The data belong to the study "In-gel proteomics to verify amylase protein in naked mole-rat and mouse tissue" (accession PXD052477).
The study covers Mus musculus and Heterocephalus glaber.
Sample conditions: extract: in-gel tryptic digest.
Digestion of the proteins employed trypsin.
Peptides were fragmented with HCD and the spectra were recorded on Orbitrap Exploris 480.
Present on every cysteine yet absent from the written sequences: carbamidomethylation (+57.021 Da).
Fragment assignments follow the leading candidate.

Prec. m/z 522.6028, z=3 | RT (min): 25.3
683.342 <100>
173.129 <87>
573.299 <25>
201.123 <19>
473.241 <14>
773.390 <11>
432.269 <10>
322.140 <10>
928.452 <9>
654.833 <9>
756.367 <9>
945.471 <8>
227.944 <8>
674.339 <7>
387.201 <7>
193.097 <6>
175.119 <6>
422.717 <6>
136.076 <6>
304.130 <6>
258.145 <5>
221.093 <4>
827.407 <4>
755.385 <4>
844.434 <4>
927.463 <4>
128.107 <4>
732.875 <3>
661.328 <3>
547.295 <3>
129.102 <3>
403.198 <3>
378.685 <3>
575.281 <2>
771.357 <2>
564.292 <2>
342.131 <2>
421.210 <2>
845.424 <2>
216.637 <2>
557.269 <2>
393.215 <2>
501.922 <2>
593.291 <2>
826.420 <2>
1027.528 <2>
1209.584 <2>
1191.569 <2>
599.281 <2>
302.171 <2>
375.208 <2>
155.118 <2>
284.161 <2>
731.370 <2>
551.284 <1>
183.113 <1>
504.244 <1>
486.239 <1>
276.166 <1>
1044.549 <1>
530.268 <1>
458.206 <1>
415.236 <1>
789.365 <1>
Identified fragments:
y1	175.12
y3	432.27
y3^2	216.64
y4	547.30
y6	773.39
y6^2	387.20
y7	844.43
y7^2	422.72
y8	945.47
y8^2	473.24
y9	1044.55
y10^2	573.30
y11^2	654.83
y12^2	683.34
y13^2	732.88
b2	201.12
b3	258.15
b4	421.21
y4-NH3	530.27
y6-H2O	755.39
y6-NH3	756.37
y6-NH3^2	378.69
y7-H2O	826.42
y7-NH3	827.41
y8-H2O	927.46
y8-NH3	928.45
y10-H2O^2	564.29
y12-H2O^2	674.34
b2-H2O	183.11
b4-H2O	403.20
b5-H2O	504.24
a2	173.13
a4	393.22
GY-CO internal	193.10
GY internal	221.09
TVT-H2O internal	284.16
TVT internal	302.17
GYT-H2O internal	304.13
GYT internal	322.14
PED internal	342.13
PEDTR internal	599.28
Imm-Y	136.08
Peptide: TVGYTVTAPEDTRR (confidence 99%)
Formula: C66H108N20O24
Monoisotopic mass: 1564.7845 Da
Mass error: +1.3 ppm
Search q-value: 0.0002
Stretches of unproven order: P9-E10, T12-R13